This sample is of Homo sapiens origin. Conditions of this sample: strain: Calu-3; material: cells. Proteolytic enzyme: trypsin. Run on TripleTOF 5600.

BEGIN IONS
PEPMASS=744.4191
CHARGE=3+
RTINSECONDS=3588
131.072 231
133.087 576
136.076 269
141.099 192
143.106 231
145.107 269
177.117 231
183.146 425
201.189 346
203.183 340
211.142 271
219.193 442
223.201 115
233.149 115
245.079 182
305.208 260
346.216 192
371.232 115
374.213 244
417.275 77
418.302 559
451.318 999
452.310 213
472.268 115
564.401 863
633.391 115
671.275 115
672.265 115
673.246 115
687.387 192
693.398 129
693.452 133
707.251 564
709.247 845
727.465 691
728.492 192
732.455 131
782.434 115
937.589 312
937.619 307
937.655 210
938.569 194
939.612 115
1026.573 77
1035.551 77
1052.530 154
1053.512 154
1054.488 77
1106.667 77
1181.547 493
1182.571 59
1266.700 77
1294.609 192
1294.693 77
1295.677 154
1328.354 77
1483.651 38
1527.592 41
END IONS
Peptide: [+304.2054]-LFQEDDEIPLYLK[+304.2054], 99%
Modifications: an iTRAQ 8-plex tag on the N-terminus and an iTRAQ 8-plex tag on K13; Molecular formula: C90[13C]14H163N21[15N]2O30; Error: +0.4 ppm; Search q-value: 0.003; Organism: Homo sapiens; Stretches of unproven order: F2-D6, P9-L10
Identified fragments: 136.076 (immonium Y); 418.302 (b1+); 451.318 (y1+); 564.401 (y2+); 727.465 (y3+); 937.589 (y5+); 1052.530 (b6+); 1181.547 (b7+)